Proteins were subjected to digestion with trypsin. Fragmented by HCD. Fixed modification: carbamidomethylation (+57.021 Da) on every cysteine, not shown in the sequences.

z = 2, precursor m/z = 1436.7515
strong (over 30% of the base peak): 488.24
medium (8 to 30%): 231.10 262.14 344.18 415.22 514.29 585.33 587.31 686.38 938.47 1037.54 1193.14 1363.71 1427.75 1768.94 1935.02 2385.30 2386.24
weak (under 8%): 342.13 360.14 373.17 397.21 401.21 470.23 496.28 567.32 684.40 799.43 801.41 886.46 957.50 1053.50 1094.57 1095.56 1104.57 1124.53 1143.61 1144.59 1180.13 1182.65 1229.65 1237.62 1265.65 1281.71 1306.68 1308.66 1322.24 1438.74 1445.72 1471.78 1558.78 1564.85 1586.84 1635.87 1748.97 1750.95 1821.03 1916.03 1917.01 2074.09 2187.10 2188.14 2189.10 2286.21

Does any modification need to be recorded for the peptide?
No, none.

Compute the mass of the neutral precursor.
The calculation (m/z − 1.00728) × 2 returns 2871.488 Da.

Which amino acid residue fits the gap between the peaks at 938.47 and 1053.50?
Gap of 115.03 observed, consistent with residue mass 115.03 for aspartate (D).

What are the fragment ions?
262.14 y2 +DK | 488.24 y4 +PE | 587.31 y5 +V | 686.38 y6 +V | 801.41 y7 +D | 938.47 y8 +H | 1053.50 y9 +D | 1124.53 y10 +A | 1237.62 y11 +L | 1308.66 y12 +A | 1445.72 y13 +H | 1558.78 y14 +L | 1768.94 y16 +PL | 1916.03 y17 +F | 2074.09 y19 +SA | 1037.54 y19++ | 2189.10 y20 +D | 1144.59 y21++ +V | 1180.13 y22++ +A | 1229.65 y23++ +V | 231.10 b2 +TE | 344.18 b3 +I | 415.22 b4 +A | 514.29 b5 +V | 585.33 b6 +A | 684.40 b7 +V | 799.43 b8 +D | 886.46 b9 +S | 957.50 b10 +A | 1104.57 b11 +F | 1564.85 b15 | 1635.87 b16 +A | 1748.97 b17 +L | 1935.02 b19 +AD | 2187.10 b21 +HD | 2286.21 b22 +V | 1143.61 b22++ | 2385.30 b23 +V | 1193.14 b23++ | 1363.71 b26++ +PED | 373.17 y3-H2O | 470.23 y4-H2O | 1750.95 y16-H2O | 397.21 b4-H2O | 496.28 b5-H2O | 567.32 b6-H2O | 1917.01 b19-H2O | 1427.75 precursor-H2O++ | 342.13 int(PED)

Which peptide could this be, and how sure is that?
TEIAVAVDSAFPLLHALADHDVVPEDK
Confidence in the match: secure, 99%
Other possibilities: n/a